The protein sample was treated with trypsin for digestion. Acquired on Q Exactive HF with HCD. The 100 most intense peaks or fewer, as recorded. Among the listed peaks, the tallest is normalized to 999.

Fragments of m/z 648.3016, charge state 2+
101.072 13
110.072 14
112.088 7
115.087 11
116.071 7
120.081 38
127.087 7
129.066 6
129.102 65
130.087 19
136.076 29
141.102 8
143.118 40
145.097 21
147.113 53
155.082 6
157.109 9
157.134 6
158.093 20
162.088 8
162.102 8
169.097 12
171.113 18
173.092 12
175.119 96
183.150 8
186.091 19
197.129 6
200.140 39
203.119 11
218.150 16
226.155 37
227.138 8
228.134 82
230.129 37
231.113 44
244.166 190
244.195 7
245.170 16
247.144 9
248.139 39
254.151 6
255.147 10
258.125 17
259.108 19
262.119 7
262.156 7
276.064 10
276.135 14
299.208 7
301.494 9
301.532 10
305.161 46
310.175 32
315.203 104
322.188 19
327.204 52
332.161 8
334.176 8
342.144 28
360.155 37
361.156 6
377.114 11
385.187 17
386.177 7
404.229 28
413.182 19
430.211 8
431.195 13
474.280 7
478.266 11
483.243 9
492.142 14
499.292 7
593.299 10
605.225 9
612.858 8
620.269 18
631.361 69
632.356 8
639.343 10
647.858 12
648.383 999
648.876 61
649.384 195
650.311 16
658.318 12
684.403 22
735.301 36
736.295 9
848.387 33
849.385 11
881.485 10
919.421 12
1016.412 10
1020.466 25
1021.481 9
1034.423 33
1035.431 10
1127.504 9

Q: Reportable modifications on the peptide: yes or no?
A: Yes (carbamidomethylation on C7).

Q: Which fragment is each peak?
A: 147.11 [y1 +K], 244.17 [y2 +P], 620.27 [y5 +C[+57.0215]TD], 735.30 [y6 +D], 848.39 [y7 +L], 919.42 [y8 +A], 1020.47 [y9 +T], 276.14 [b2 +QF], 129.10 [y1-H2O], 130.09 [y1-NH3], 226.16 [y2-H2O], 227.14 [y2-NH3], 258.13 [b2-H2O], 259.11 [b2-NH3], 360.16 [b3-NH3], 430.21 [b4-H2O], 431.20 [b4-NH3], 658.32 [b6-H2O], 1034.42 [b9-H2O], 101.07 [a1], 248.14 [a2], 377.11 [internal DC[+57.0215]T], 492.14 [internal DC[+57.0215]TD], 120.08 [imm. F], 245.17 [y2 13C], 361.16 [b3-NH3 13C], 849.39 [y7 13C], 1035.43 [b9-H2O 13C]

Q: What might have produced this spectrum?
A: QFTALDC[+57.0215]TDPK
Certainty: near certain
Other candidates: n/a